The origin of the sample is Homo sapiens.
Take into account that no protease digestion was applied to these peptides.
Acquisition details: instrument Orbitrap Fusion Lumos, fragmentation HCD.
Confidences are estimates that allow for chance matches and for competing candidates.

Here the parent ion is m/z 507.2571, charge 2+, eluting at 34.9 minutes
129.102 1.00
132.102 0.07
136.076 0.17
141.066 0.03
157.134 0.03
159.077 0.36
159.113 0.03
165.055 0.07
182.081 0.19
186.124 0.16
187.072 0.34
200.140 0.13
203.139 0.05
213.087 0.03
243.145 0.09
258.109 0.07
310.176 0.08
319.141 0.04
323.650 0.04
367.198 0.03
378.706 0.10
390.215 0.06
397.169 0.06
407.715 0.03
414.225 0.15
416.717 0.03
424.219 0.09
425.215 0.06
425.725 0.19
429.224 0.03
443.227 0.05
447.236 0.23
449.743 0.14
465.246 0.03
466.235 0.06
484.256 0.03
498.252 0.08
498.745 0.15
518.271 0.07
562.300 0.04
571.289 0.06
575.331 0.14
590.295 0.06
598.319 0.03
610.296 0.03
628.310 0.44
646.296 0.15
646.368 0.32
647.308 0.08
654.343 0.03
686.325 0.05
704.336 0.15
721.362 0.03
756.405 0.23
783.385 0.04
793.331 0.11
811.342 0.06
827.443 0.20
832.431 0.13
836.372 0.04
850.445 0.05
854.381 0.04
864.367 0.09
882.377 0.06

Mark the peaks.
mz,ion
182.081,y1
310.176,y2
367.198,y3
424.219,y4
571.289,y5
628.310,y6
756.405,y7
378.706,y7 2+
827.443,y8
414.225,y8 2+
449.743,y9 2+
187.072,b2
258.109,b3
443.227,b5
590.295,b6
704.336,b8
832.431,b9
416.717,b9 2+
425.215,b5-H2O
686.325,b8-H2O
407.715,b9-H2O 2+
159.077,a2
562.300,a6
498.252,precursor-H2O 2+
498.745,precursor-NH3 2+
186.124,int(KG)
200.140,int(AK)
243.145,int(GGK)
319.141,int(GFGG)
390.215,int(KGFG)
136.076,imm. Y

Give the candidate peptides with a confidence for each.
DAAKGFGGKY
P(correct): 99%

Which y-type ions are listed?
y1, y2, y3, y4, y5, y6, y7, y8 and y9.

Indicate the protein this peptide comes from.
Hematopoietic lineage cell-specific protein (HCLS1, P14317), residues 115 to 124.

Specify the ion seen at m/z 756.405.
m/z 756.405 corresponds to y7, i.e. the last 7 residues (KGFGGKY), charge 1+.

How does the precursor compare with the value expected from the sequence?
Calculation gives m/z 507.2562, hence an error of +1.8 ppm.